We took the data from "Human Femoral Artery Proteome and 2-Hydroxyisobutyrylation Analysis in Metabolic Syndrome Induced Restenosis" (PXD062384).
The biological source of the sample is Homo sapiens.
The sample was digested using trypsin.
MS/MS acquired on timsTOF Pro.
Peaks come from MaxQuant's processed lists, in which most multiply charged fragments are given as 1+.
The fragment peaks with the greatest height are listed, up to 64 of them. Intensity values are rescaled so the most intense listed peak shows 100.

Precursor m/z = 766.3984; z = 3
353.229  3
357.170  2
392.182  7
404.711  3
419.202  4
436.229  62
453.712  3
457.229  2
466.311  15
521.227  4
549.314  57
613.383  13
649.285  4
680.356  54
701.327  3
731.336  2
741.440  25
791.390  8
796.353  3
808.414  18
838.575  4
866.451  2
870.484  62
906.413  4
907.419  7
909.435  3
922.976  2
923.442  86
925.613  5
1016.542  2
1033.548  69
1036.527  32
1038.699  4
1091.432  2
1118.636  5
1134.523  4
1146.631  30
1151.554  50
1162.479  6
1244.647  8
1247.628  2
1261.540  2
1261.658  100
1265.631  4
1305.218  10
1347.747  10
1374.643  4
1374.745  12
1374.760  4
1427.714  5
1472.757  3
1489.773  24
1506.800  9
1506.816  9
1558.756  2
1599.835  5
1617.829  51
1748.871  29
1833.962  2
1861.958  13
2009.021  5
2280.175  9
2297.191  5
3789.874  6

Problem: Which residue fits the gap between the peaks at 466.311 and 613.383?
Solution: It works out to 147.072, which fits phenylalanine (F) (residue mass 147.068).

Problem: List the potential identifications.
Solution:
1. RPVLFQEYLDIDQMIFNR (99%)

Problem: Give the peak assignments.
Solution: 1261.66 = b10 | 923.44 = y7 | 1033.55 = b8 | 436.23 = y3 | 870.48 = b7 | 549.31 = y4 | 680.36 = y5 | 1617.83 = b13 | 1151.55 = y9 | 1036.53 = y8 | 1146.63 = b9 | 1748.87 = b14 | 741.44 = b6 | 1489.77 = b12 | 808.41 = y6 | 466.31 = b4 | 1861.96 = b15 | 613.38 = b5 | 1374.75 = b11 | 791.39 = y6-NH3 | 392.18 = YLD internal | 1118.64 = a9 | 2297.19 = precursor | 2009.02 = b16 | 419.20 = y3-NH3 | 521.23 = EYLD internal | 906.41 = y7-NH3 | 1134.52 = y9-NH3 | 404.71 = y6++ | 353.23 = b3 | 453.71 = y7-NH3++ | 457.23 = LDID internal | 1833.96 = a15 | 922.98 = b15-NH3++

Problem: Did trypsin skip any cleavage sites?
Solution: No missed sites.